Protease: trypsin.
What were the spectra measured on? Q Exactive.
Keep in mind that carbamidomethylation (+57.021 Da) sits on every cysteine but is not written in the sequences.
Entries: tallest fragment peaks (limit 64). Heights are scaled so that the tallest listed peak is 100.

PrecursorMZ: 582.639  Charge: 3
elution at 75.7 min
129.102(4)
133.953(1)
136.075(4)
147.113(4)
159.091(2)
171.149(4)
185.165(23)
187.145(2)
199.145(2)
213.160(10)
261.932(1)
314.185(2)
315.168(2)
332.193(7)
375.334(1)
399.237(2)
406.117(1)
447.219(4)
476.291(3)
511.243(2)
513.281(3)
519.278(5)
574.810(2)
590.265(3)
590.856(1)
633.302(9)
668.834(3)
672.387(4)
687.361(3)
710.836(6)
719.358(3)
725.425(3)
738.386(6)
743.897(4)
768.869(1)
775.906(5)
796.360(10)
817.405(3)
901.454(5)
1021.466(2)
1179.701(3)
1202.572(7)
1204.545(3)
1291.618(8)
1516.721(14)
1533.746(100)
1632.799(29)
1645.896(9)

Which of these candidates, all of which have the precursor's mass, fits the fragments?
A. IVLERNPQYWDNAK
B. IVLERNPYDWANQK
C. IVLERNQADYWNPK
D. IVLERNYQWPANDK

Candidate A, IVLERNPQYWDNAK. How many b and y ions does each candidate match? 13 for A, 9 for B, 10 for C and 10 for D.

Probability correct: 0.99
Interpreted peaks:
y1-H2O 129.102
immonium Y 136.075
y1 147.113
immonium W 159.091
a2 185.165
b2 213.160
y3-H2O 314.185
y3-NH3 315.168
y3 332.193
LER internal 399.237
y4 447.219
y8^2 511.243
LERN internal 513.281
y5 633.302
y11^2 710.836
b6 725.425
y6 796.360
y8 1021.466
y10 1291.618
y12-NH3 1516.721
y12 1533.746
y13 1632.799